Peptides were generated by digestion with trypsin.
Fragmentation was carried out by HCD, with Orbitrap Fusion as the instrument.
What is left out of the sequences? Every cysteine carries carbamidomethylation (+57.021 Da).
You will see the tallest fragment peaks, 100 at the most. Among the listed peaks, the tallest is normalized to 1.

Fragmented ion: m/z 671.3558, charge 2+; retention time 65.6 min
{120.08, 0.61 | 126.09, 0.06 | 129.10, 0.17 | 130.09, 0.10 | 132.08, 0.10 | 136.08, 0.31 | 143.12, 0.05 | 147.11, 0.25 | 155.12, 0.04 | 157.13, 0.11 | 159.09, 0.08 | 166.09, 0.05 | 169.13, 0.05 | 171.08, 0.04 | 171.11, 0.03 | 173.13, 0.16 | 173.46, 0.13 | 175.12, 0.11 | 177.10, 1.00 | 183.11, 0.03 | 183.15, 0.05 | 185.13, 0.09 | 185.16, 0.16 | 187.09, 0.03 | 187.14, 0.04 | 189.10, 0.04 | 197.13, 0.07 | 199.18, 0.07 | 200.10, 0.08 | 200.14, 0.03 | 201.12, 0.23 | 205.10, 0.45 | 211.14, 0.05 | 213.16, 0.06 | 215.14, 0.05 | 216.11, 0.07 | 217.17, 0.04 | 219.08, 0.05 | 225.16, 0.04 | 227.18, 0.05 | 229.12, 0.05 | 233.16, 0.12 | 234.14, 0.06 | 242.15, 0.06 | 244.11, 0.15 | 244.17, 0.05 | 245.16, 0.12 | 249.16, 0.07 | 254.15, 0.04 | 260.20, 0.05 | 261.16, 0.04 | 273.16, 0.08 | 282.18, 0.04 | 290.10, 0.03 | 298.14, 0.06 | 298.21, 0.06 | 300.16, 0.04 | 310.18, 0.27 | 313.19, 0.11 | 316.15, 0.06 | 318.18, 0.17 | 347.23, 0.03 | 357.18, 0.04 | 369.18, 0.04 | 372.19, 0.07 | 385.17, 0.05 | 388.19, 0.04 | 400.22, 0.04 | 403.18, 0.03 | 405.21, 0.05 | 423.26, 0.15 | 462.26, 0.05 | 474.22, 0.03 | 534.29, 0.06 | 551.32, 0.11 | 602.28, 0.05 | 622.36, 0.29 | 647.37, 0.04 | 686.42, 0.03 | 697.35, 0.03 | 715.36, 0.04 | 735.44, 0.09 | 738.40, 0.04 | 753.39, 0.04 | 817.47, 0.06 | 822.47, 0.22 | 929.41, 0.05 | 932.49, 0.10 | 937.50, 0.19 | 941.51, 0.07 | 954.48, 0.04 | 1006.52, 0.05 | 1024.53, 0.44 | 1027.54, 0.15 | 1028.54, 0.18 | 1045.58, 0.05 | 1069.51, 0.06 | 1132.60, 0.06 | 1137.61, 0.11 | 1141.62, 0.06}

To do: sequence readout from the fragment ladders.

Precursor at m/z 671.3558 and 2+, hence neutral mass 1340.697 Da.

y ions read from the C-terminal end; the starting point is water plus a proton (19.018):
y1 147.11: +128.09 = K
y2 310.18: +163.07 = Y
y3 423.26: +113.08 = L/I
y4 551.32: +128.06 = Q
y5 622.36: +71.04 = A
y6 735.44: +113.08 = L/I
y7 822.47: +87.03 = S
y8 937.50: +115.03 = D
y9 1024.53: +87.03 = S
y10 1137.61: +113.08 = L/I
Beyond the last y ion, up to the whole peptide (MH+): 204.09 = a gap, perhaps F + G

b series, read from the N-terminus, starting from a proton (1.007):
b2 205.10: +204.09 = a gap, perhaps F + G
b3 318.18: +113.08 = L/I
b4 405.21: +87.03 = S

These singly charged ions give only part of the sequence: (204.09 Da)LSDSLAQLYK. I and L are not distinguished.

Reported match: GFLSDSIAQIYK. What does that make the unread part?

204.09: GF, 204.090 by calculation
Peptide mass: 1340.698 Da (calculated).

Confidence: 99%
Fragment ions: 177.10 = a2+ | 120.08 = imm. F | 205.10 = b2+ | 1024.53 = y9+ | 136.08 = imm. Y | 622.36 = y5+ | 310.18 = y2+ | 147.11 = y1+ | 201.12 = int LS | 822.47 = y7+ | 937.50 = y8+ | 129.10 = y1-H2O+ | 318.18 = b3+ | 173.13 = int LS-CO | 423.26 = y3+ | 233.16 = int FL-CO | 313.19 = int IAQ | 551.32 = y4+ | 1137.61 = y10+ | 157.13 = int IA-CO | 130.09 = y1-NH3+ | 185.13 = int IA | 735.44 = y6+ | 200.10 = int AQ | 316.15 = int LSD | 534.29 = y4-NH3+ | 242.15 = int QI | 298.14 = int LSD-H2O | 405.21 = b4+ | 1006.52 = y9-H2O+ | 261.16 = int FL | 400.22 = int SIAQ | 187.09 = b2-H2O+ | 290.10 = int SDS | 183.11 = int LS-H2O | 403.18 = int LSDS